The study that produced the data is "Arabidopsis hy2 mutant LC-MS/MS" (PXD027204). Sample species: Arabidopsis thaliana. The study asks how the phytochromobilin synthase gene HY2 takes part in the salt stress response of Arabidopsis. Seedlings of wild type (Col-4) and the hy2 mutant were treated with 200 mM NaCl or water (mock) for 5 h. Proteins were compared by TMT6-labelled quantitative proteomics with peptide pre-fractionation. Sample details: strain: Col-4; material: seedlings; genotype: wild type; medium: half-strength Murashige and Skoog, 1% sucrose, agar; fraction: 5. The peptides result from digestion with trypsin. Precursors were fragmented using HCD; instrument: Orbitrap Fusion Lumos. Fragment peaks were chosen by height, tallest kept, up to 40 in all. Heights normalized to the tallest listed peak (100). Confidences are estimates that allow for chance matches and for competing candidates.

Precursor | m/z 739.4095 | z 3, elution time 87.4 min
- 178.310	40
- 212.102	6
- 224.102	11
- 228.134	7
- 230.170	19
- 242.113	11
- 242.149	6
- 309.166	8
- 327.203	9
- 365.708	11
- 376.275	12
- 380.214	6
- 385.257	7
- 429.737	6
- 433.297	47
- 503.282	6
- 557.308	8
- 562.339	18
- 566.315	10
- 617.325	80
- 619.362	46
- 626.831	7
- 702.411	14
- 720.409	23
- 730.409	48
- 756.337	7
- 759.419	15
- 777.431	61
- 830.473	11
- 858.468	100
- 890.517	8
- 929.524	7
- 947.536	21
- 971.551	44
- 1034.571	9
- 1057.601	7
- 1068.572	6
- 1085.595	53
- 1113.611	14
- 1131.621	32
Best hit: (+229.16)-SWNIQINPSGLGTGEGK(+229.16)
Est. probability: 0.99
Mods: a TMT 6/10/11-plex tag on the N-terminus and a TMT 6/10/11-plex tag on K17; Calculated monoisotopic mass: 2215.2003 Da; Mass error: +2.9 ppm; Matched intensity: 89%; Bond coverage: 15 of 16; From protein: MATH domain-containing protein (At3g20370, A0A384KW99); Position in protein: 267-283; Taxon: Arabidopsis thaliana; Measured neutral mass: 2215.207 Da; Order not fixed by the main ion series: S1-W2
Marked peaks: internal-NP at 212.102 | internal-PSG-H2O at 224.102 | internal-NI at 228.134 | whole tag at 230.170 | internal-PSG at 242.113 | internal-IQ at 242.149 | y1 at 376.275 | y6-H2O++ at 380.214 | y2 at 433.297 | b2 at 503.282 | y10-H2O++ at 557.308 | y3 at 562.339 | y10++ at 566.315 | b3 at 617.325 | y4 at 619.362 | a4 at 702.411 | y5 at 720.409 | b4 at 730.409 | y6-H2O at 759.419 | y6 at 777.431 | a5 at 830.473 | b5 at 858.468 | y7 at 890.517 | y8-H2O at 929.524 | y8 at 947.536 | b6 at 971.551 | y9 at 1034.571 | a7 at 1057.601 | b7-NH3 at 1068.572 | b7 at 1085.595 | y10-H2O at 1113.611 | y10 at 1131.621